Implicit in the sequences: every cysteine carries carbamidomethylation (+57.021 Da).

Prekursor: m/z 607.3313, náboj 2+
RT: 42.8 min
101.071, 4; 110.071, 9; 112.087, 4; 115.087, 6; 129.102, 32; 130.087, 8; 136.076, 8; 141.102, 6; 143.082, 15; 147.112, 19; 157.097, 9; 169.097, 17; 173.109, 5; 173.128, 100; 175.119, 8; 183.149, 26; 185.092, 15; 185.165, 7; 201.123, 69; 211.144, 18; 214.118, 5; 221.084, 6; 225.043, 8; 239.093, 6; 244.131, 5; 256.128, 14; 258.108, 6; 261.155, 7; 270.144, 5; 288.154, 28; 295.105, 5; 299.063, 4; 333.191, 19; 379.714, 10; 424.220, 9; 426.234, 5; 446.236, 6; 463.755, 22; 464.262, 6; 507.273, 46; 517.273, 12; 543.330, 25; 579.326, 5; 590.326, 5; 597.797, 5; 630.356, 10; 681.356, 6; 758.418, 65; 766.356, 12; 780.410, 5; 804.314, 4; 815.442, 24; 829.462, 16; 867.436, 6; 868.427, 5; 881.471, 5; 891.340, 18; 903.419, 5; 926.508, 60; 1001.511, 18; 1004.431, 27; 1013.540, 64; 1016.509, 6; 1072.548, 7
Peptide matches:
1. TVSPAPAKEWK	very high, 99%
PTMs: none; Chemical formula: C56H88N14O16; Monoisotopic mass: 1212.6503 Da; Intensity explained: 62%
Marked peaks:
- y1-H2O+, 129.102
- y1-NH3+, 130.087
- PA-CO internal, 141.102
- y1+, 147.112
- SP-CO internal, 157.097
- PA internal, 169.097
- a2+, 173.128
- SP internal, 185.092
- b2+, 201.123
- SPA internal, 256.128
- b3-H2O+, 270.144
- b3+, 288.154
- y2+, 333.191
- y6++, 379.714
- PAKE internal, 426.234
- y8++, 463.755
- y9++, 507.273
- y4+, 590.326
- y6+, 758.418
- y7+, 829.462
- b9+, 881.471
- y8+, 926.508
- y9+, 1013.540
Likely interfering peptide: AAAGEGQIAAAER, 2+, precursor 607.81. Ions: b2+ 143.082, y1+ 175.119, b3+ 214.118, y4+ 446.236, y5+ 517.273, y6+ 630.356

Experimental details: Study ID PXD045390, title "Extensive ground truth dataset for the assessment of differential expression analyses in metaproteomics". The peptides result from digestion with trypsin. The fragmentation method was HCD, and the measurements were made on Orbitrap Exploris 480.